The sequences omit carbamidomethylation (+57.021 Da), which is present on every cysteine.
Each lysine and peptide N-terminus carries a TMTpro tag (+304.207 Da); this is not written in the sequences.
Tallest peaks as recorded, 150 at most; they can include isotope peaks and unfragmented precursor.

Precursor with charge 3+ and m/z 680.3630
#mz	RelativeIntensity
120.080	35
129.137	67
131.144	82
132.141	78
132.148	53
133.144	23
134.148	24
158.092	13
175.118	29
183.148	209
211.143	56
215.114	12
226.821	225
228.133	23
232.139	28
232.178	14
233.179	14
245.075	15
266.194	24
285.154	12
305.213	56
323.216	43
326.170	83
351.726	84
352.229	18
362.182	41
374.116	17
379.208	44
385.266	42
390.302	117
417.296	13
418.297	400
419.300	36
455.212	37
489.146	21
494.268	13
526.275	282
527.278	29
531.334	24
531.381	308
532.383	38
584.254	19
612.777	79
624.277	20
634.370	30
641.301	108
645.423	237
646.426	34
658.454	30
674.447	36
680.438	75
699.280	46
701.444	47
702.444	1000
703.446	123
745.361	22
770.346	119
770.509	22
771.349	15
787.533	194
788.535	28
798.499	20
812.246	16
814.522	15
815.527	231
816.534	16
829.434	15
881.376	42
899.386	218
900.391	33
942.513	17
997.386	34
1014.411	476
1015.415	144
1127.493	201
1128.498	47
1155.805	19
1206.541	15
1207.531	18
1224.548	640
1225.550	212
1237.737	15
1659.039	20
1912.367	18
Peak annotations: immonium F at 120.080, reporter ion at 129.137, reporter ion at 131.144, reporter ion at 132.141, reporter ion at 132.148, reporter ion at 133.144, reporter ion at 134.148, y1-NH3 at 158.092, y1 at 175.118, IP-CO internal at 183.148, IP internal at 211.143, y2-NH3 at 215.114, LN internal at 228.133, y2 at 232.139, DE internal at 245.075, LNG internal at 285.154, tag ion at 305.213, PID internal at 326.170, y3-NH3 at 362.182, DEE internal at 374.116, y3 at 379.208, a1 at 390.302, b1 at 418.297, b1 isotope at 419.300, PIDE internal at 455.212, DEED internal at 489.146, y4 at 526.275, y4 isotope at 527.278, b2 at 531.381, b2 isotope at 532.383, PIDEE internal at 584.254, y10++ at 612.777, y5-NH3 at 624.277, y5 at 641.301, b3 at 645.423, b3 isotope at 646.426, a4 at 674.447, PIDEED internal at 699.280, b4 at 702.444, b4 isotope at 703.446, y6 at 770.346, y6 isotope at 771.349, a5 at 787.533, a5 isotope at 788.535, b5-NH3 at 798.499, b5 at 815.527, b5 isotope at 816.534, y7-H2O at 881.376, y7 at 899.386, y7 isotope at 900.391, y8-NH3 at 997.386, y8 at 1014.411, y8 isotope at 1015.415, y9 at 1127.493, y9 isotope at 1128.498, y10-H2O at 1206.541, y10-NH3 at 1207.531, y10 at 1224.548, y10 isotope at 1225.550
Assignment: LLNGIPIDEEDFFGR
Reliability: confident, 99%
Modified residues: only the fixed ones; Formula: C87[13C]7H144N20[15N]2O28; Error: -1.2 ppm; Intensity explained: 88%; Backbone bonds with an ion: 14 of 14; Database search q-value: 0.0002; Observed mass: 2038.067 Da; Order not fixed by the main ion series: none

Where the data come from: The enzyme used for digestion was trypsin. Instrument: Orbitrap Fusion Lumos.